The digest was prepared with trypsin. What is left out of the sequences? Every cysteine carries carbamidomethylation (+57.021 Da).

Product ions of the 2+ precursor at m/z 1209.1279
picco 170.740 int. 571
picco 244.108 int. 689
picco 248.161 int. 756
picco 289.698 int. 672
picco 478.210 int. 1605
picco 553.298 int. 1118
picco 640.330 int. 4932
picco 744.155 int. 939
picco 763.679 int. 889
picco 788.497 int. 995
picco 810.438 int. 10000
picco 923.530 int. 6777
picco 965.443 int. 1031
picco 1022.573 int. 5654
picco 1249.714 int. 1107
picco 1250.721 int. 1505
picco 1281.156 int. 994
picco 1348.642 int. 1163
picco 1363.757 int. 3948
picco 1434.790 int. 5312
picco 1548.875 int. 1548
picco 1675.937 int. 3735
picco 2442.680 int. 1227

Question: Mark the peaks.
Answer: 248.161 (y2); 553.298 (y5); 640.330 (y6); 810.438 (y8); 1249.714 (y12); 1363.757 (y13); 1434.790 (y14); 1675.937 (y17); 478.210 (b4); 965.443 (b9-H2O); 244.108 (int WG); 1250.721 (y12 M+1)

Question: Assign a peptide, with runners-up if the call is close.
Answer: AYWGTYGALANNIVIGLSTGFTK (99%)

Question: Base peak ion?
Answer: At m/z 810.438: y8, corresponding to the last 8 residues (GLSTGFTK), charge 1+.

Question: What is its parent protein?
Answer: Large ribosomal subunit protein uL6 (rplF, A0ABD7CDJ1, Helicobacter pylori), residues 63 to 85.

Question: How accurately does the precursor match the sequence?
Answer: Since the calculated m/z is 1209.1286, the error works out to -0.6 ppm.